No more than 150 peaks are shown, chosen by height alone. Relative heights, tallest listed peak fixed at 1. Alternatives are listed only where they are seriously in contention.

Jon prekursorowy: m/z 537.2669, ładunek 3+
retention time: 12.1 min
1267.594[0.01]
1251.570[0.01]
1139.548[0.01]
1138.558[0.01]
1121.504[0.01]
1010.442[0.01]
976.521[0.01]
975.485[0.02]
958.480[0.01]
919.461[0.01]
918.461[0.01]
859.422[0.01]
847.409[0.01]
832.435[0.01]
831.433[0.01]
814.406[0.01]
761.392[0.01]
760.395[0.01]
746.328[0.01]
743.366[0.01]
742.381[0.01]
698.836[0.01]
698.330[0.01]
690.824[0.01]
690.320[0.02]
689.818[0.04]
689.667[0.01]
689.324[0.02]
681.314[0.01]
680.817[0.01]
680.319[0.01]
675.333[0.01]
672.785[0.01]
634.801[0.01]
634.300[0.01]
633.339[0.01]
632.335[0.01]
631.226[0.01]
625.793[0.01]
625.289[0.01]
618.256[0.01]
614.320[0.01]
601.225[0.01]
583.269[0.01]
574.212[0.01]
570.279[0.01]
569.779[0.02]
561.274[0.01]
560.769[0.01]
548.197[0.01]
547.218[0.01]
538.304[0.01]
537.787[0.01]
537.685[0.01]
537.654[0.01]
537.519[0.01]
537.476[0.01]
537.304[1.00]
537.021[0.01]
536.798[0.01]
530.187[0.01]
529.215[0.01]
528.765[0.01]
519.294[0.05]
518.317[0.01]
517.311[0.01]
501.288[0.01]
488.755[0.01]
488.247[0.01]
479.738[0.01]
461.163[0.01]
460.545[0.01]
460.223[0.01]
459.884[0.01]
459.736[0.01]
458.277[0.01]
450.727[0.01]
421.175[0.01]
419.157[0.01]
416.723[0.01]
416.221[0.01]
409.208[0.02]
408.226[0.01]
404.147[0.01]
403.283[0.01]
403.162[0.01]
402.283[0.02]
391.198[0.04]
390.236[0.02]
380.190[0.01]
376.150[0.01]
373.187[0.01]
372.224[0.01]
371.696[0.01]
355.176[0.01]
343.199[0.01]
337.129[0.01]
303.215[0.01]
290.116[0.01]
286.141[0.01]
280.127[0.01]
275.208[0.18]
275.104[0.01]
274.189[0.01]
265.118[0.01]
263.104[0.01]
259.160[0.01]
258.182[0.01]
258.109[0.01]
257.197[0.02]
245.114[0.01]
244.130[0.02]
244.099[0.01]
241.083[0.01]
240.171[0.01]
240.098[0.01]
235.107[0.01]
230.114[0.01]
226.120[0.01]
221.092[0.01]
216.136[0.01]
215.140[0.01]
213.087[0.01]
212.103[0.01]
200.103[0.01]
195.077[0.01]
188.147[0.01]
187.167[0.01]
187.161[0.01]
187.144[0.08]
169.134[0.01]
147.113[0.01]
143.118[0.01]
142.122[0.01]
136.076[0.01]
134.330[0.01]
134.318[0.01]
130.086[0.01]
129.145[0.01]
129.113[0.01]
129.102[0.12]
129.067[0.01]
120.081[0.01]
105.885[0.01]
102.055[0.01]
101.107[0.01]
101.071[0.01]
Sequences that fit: {"TIQEYGSAQDDVRK": 0.99}
Modified residues: none
Monoisotopic mass: 1608.7744 Da
Precursor mass error: +2.8 ppm
Matched intensity: 27%
Stretches of unproven order: T1-I2
Annotation:
101.071 imm(Q)
101.107 imm(K)
102.055 imm(E)
129.102 y1-H2O+
129.113 imm(R)
130.086 y1-NH3+
136.076 imm(Y)
147.113 y1+
187.144 a2+
188.147 a2+ 13C
215.140 b2+
259.160 y4++
303.215 y2+
343.199 b3+
371.696 y6-H2O++
402.283 y3+
403.162 internal-QEY-H2O
403.283 y3+ 13C
416.221 y7++
416.723 y7++ 13C
421.175 internal-QEY
450.727 y8-H2O++
459.736 y8++
479.738 y9-NH3++
488.247 y9++
517.311 y4+
518.317 y4+ 13C
560.769 y10-H2O++
561.274 y10-H2O++ 13C
569.779 y10++
570.279 y10++ 13C
614.320 y5-H2O+
625.289 y11-H2O++
625.793 y11-H2O++ 13C
632.335 y5+
633.339 y5+ 13C
634.300 y11++
634.801 y11++ 13C
689.324 y12-H2O++
689.818 y12-NH3++
690.320 y12-NH3++ 13C
690.824 y12-NH3++ 13C2
698.330 y12++
698.836 y12++ 13C
742.381 y6-H2O+
743.366 y6-NH3+
760.395 y6+
761.392 y6+ 13C
814.406 y7-NH3+
831.433 y7+
832.435 y7+ 13C
918.461 y8+
919.461 y8+ 13C
975.485 y9+
1138.558 y10+
1267.594 y11+

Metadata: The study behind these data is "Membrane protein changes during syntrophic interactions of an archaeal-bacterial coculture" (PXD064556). Species listed for the study: Nitratidesulfovibrio vulgaris str. Hildenborough and Methanococcus maripaludis S2. Experimental condition: treatment: monoculture; material: whole cells; medium: CCMA medium, anaerobic, 37 °C; time: stationary phase. Proteolysis was carried out with trypsin. Acquisition: HCD on Orbitrap Exploris 480.